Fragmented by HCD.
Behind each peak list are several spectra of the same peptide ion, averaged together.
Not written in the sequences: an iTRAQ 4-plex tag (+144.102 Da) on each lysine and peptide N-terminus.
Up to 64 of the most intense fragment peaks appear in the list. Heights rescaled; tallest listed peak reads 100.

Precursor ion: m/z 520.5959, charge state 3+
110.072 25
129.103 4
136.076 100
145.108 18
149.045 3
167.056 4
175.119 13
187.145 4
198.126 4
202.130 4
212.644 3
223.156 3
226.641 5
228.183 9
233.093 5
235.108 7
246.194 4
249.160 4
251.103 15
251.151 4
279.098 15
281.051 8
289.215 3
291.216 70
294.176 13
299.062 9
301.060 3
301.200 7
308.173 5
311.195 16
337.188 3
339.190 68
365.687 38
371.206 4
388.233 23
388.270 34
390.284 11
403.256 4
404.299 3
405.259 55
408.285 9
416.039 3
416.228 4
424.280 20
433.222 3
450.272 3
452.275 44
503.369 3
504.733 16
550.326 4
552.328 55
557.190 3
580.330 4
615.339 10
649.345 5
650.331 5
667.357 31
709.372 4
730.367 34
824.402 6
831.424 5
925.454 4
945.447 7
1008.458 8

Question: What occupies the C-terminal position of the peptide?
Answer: The residue is lysine (K).

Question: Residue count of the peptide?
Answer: 10 amino acid residues.

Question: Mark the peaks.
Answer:
y1	291.22
y2	405.26
y3	552.33
y4	667.36
y6	945.45
b1	202.13
b2	339.19
b3	452.28
b3²⁺	226.64
b4	615.34
b4²⁺	308.17
b5	730.37
b5²⁺	365.69
b7	1008.46
b7²⁺	504.73
y2-NH3	388.23
y4-H2O	649.35
y4-NH3	650.33
a2	311.20
a3	424.28
internal HL-CO	223.16
internal YD-CO	251.10
internal HL	251.15
internal YD	279.10
internal YDYD	557.19
Imm-H	110.07
Imm-Y	136.08
whole tag	145.11

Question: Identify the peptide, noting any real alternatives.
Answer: GHLYDYDFNK [firm]

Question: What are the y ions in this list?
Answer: y1, y2, y3, y4 and y6.